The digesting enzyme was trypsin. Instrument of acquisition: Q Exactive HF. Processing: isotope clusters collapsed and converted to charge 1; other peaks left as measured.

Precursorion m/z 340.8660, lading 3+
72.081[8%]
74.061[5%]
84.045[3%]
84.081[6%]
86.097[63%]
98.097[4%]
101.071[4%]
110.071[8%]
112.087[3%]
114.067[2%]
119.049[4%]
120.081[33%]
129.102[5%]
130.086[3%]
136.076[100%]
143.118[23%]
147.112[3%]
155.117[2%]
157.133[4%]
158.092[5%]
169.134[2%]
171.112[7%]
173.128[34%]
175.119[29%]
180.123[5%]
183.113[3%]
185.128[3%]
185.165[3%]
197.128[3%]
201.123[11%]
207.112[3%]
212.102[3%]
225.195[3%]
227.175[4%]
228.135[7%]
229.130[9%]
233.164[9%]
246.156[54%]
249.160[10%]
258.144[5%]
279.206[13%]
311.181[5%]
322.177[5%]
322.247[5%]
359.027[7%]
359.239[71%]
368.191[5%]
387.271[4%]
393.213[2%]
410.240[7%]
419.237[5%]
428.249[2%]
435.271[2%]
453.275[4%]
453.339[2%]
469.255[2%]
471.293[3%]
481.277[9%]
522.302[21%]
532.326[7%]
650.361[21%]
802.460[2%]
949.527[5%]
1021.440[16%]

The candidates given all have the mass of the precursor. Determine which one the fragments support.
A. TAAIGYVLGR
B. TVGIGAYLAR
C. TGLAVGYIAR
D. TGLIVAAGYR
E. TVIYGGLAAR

B, TVGIGAYLAR.

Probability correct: 0.99
Peak annotations: {"immonium Y": 136.076, "y3": 359.239, "immonium L/I": 86.097, "y2": 246.156, "a2": 173.128, "y1": 175.119, "internal-GI-CO": 143.118, "y4": 522.302, "y6": 650.361, "b2": 201.123, "y2-NH3": 229.130, "b6-H2O": 481.277, "immonium V": 72.081, "internal-GIG": 228.135, "internal-GI": 171.112, "b5-H2O": 410.240, "a1": 74.061, "y1-NH3": 158.092, "y3++": 180.123, "b3": 258.144, "internal-LA-CO": 157.133, "internal-LA": 185.128, "b2-H2O": 183.113, "immonium R-NH3": 112.087, "b5": 428.249}